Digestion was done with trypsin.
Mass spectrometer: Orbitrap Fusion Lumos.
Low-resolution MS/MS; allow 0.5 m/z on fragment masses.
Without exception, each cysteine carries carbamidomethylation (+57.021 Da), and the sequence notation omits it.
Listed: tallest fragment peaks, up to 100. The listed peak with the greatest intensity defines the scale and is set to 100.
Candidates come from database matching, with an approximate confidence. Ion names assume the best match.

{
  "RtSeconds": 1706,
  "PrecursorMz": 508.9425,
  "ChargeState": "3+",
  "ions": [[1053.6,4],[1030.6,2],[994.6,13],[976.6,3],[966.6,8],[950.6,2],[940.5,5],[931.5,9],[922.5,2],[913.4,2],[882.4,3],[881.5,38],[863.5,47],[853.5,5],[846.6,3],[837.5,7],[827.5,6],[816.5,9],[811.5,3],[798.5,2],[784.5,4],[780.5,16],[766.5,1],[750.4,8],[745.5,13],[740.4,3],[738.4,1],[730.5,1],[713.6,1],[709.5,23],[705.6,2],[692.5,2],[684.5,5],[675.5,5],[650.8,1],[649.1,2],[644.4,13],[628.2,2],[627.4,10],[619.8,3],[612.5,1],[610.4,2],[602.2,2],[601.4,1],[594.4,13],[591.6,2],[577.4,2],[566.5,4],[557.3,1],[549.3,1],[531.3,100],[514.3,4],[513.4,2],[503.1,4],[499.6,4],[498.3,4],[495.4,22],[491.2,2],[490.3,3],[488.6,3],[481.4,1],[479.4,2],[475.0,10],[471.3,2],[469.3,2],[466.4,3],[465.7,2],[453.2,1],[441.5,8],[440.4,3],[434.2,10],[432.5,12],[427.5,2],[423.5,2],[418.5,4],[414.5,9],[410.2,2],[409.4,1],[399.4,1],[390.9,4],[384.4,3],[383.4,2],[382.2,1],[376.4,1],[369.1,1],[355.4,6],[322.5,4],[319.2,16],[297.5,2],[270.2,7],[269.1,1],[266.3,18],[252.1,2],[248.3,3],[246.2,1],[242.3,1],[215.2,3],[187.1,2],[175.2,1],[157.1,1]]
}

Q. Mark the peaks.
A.
b4^2: 248.3
y5^2: 266.3
b2: 270.2
y3: 319.2
b7^2: 390.9
b8-H2O^2: 432.5
y4: 434.2
b8^2: 441.5
y9^2: 466.4
b4: 495.4
y5-NH3: 514.3
y5: 531.3
b5: 594.4
y6-NH3: 627.4
y6-NH3 isotope: 628.2
y6: 644.4
b6-NH3: 692.5
b6: 709.5
y7: 745.5
b7: 780.5
y8-H2O: 798.5
y8: 816.5
b8-H2O: 863.5
b8: 881.5
b8 isotope: 882.4
y9-H2O: 913.4
y9: 931.5
b9-H2O: 976.6
b9: 994.6

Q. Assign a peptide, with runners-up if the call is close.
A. RLPQVDATLPDGSR (near certain, 99%)

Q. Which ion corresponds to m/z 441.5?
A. The signal at m/z 441.5 corresponds to b8^2, namely the first 8 residues (RLPQVDAT), charge 2+.

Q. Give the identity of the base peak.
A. m/z 531.3 represents y5, namely the last 5 residues (PDGSR), charge 1+.

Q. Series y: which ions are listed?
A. y3, y4, y5, y6, y7, y8 and y9.